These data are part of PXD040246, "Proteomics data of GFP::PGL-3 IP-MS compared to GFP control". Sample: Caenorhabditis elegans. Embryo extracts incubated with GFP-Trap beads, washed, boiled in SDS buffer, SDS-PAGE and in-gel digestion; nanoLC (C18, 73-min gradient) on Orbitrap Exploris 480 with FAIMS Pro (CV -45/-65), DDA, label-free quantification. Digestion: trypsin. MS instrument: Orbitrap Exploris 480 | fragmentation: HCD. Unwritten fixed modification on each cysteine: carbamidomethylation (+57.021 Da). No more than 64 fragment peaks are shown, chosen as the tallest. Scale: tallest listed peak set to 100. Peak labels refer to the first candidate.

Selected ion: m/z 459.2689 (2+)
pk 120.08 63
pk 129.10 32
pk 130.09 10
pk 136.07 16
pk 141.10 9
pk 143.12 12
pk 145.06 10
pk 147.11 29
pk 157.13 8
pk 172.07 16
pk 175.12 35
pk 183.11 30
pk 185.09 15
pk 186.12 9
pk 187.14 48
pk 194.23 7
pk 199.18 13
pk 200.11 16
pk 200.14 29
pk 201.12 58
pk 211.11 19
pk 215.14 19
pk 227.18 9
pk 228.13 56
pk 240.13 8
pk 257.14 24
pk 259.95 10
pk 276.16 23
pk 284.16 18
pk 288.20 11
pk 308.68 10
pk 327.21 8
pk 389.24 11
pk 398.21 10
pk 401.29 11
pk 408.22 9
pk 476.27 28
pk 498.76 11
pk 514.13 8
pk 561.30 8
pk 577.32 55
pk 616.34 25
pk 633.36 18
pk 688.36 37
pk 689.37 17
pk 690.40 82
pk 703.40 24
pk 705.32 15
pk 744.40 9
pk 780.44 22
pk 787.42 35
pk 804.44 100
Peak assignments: 129.10 -> y1-H2O, 130.09 -> y1-NH3, 147.11 -> y1, 200.14 -> a2, 211.11 -> b2-NH3, 228.13 -> b2, 276.16 -> y2, 389.24 -> y3, 476.27 -> y4, 577.32 -> y5, 690.40 -> y6, 787.42 -> y7-NH3, 804.44 -> y7
Suggested sequence: INLTSIEK
Confidence in the match: 99%
Modifications: none
Chemical formula: C40H72N10O14
Monoisotopic mass: 916.5229 Da
Intensity explained: 42%
Cleavages seen: 7 of 7
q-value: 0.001
Source protein: Thyroid receptor-interacting protein 11 (syp-6, A0A7R9SUX0)
Position in protein: 260-267
Protein's organism: Caenorhabditis elegans
Precursor neutral mass: 916.523 Da